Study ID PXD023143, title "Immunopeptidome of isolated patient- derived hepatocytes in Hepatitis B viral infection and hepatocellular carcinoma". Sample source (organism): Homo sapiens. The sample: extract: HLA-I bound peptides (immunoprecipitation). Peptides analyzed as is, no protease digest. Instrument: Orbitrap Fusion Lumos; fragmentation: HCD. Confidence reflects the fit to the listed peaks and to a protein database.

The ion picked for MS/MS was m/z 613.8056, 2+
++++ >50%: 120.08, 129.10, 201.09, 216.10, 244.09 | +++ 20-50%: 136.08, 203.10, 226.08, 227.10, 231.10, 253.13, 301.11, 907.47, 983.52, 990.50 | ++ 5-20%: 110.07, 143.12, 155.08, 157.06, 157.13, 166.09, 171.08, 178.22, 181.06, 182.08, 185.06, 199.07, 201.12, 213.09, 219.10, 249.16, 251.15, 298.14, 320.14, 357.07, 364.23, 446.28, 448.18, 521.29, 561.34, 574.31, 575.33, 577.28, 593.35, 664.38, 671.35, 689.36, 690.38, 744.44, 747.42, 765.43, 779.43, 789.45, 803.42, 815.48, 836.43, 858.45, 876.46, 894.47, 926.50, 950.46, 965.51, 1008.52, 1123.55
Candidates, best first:
1. NEGFKLFATEA, 0.99
PTMs: none; Monoisotopic mass: 1225.5979 Da; Precursor error: -1.0 ppm; Share of listed intensity explained: 52%; Bonds covered: 7 of 10; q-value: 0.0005; From protein: Carbamoyl-phosphate synthase [ammonia], mitochondrial (CPS1, P31327); Position in protein: 1383-1393; Observed mass: 1225.597 Da
Fragment annotation:
ion	m/z
y2-H2O	201.09
b2	244.09
a2	216.10
F immonium	120.08
internal TE	231.10
y9	983.52
b2-H2O	226.08
b8	907.47
b9-H2O	990.50
b3	301.11
internal TE-CO	203.10
b9	1008.52
y2	219.10
y7	779.43
b7	836.43
b6	689.36
y3	320.14
y9-H2O	965.51
internal GFKL	446.28
b6-H2O	671.35
y8	926.50
b4	448.18
internal TE-H2O	213.09